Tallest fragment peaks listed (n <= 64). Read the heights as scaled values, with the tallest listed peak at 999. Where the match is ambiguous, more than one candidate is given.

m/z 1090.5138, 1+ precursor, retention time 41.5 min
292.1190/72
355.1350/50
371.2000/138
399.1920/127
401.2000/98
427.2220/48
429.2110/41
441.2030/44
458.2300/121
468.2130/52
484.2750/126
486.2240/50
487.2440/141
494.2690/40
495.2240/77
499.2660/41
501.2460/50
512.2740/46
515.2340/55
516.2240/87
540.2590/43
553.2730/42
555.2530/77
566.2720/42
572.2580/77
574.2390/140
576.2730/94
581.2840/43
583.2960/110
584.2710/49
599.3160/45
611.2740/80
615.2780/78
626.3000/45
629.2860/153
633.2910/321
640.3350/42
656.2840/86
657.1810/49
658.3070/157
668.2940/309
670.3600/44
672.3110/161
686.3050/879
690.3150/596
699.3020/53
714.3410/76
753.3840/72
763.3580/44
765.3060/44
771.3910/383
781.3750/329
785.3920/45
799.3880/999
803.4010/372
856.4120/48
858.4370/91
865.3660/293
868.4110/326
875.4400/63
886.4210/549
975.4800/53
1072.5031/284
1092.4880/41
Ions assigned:
576.2730  y6
633.2910  y7 +G
690.3150  y8 +G
803.4010  y9 +L
975.4800  y11 +TA
401.2000  b4
515.2340  b6 +GG
572.2580  b7 +G
629.2860  b8 +G
686.3050  b9 +G
799.3880  b10 +L
886.4210  b11 +S
615.2780  y7-H2O
672.3110  y8-H2O
785.3920  y9-H2O
856.4120  y10-H2O
611.2740  b8-H2O
668.2940  b9-H2O
781.3750  b10-H2O
868.4110  b11-H2O
487.2440  a6
658.3070  a9
771.3910  a10
1072.5031  p-H2O
Assignment: DTALGGGGGLSW (99%)
PTMs: none
Calculated mass: 1089.5091 Da
Precursor mass error: -2.4 ppm
Matched intensity: 70%
Protein: Cyclin-dependent kinase 13 (CDK13, Q14004)
Protein positions: 6-17
Neutral mass: 1089.507 Da
Residues whose order the peaks leave open: T2-A3

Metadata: Source species: Homo sapiens. The sample: material: pleural effusion cells; clinical group: epithelioid malignant pleural mesothelioma; extract: HLA class I peptides (W6/32 immunoprecipitation). The peptides went into the measurement without being digested by a protease. Tandem mass spectra were obtained on Bruker Daltonics timsTOF series.